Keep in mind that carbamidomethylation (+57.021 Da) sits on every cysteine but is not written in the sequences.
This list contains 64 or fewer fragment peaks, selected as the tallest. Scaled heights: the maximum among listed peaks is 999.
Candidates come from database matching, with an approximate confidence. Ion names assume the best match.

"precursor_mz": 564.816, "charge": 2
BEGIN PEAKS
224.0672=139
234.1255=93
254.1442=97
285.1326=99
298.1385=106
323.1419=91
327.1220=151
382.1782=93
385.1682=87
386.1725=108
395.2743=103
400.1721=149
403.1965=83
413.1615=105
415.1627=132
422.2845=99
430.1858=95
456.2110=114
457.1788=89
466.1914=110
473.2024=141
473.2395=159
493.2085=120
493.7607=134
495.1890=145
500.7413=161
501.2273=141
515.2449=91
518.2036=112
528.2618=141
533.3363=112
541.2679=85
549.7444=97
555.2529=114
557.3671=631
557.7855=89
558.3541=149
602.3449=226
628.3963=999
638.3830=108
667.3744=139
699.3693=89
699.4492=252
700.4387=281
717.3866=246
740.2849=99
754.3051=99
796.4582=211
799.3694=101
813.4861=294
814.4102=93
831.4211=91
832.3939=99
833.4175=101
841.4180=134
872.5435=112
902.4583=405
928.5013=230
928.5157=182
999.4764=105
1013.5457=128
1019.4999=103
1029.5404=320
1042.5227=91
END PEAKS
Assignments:
557.3671: y5
628.3963: y6
699.4492: y7
813.4861: y8
928.5157: y9
1029.5404: y10
430.1858: b4
501.2273: b5
796.4582: y8-NH3
298.1385: b3-H2O
413.1615: b4-NH3
Matches:
#1 VTDNAAPLLSK 99%
Modified residues: none | Molecular formula: C49H85N13O17 | Calculated monoisotopic mass: 1127.6186 Da | Share of listed intensity explained: 33% | From protein: Zinc metalloprotease (CCNA_03619, A0A0H3CCN8) | Location: 341-351

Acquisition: Sample source (organism): Caulobacter vibrioides NA1000. The sample: strain: NA1000; medium: PYE. Peptides were produced with trypsin as the protease. For these measurements the instrument was timsTOF Pro.